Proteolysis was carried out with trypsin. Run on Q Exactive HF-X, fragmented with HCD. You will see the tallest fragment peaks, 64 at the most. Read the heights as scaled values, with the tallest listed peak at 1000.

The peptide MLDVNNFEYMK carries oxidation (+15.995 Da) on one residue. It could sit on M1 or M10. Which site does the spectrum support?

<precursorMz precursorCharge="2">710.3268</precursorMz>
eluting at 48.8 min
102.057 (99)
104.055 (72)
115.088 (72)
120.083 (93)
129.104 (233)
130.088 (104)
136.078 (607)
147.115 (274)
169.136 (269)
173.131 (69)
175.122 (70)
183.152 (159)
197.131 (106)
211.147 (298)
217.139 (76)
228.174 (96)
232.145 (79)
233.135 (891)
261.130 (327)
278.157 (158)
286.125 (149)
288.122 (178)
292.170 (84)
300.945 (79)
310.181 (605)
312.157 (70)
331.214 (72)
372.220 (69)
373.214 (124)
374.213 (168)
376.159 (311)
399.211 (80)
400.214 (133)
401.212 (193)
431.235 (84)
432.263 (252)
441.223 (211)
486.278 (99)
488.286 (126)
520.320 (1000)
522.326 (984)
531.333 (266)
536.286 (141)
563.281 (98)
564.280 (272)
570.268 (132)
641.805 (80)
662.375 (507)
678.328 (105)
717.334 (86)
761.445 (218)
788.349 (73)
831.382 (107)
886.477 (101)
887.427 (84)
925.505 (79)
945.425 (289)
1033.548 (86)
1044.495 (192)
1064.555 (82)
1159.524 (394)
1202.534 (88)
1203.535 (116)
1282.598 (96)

Site = M1; peptide = M[Oxidation]LDVNNFEYMK. Compatible with b2 at 261.130, b3 at 376.159 and y9 at 1159.524: M1. Not compatible: M10.

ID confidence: 99%
Assigned peaks:
102.06	imm E
104.06	imm M
120.08	imm F
129.10	y1-H2O
130.09	y1-NH3
136.08	imm Y
147.12	y1
197.13	b2-CH4SO
233.14	a2
261.13	b2
278.16	y2
376.16	b3
441.22	y3
570.27	y4
678.33	precursor-CH4SO²⁺
717.33	y5
831.38	y6
945.43	y7
1044.50	y8
1159.52	y9